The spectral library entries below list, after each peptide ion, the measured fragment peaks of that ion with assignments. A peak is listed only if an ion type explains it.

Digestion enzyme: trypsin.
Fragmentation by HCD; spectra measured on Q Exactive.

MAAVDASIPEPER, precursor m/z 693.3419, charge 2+
175.118	72	y1
203.084	39	b2
274.121	65	b3
286.139	22	internal AVD
401.214	22	y3
627.307	100	y5
827.416	30	y7
898.459	30	y8
1013.481	66	y9
Certainty: 99%

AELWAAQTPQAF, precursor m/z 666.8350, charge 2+
101.071	25	imm. Q
120.081	100	imm. F
159.091	26	imm. W
166.086	47	y1
173.091	18	a2
201.086	39	b2
237.122	29	y2
297.154	19	internal PQA
314.170	25	b3
462.233	55	y4
563.281	21	y5
571.283	14	b5
Certainty: 99%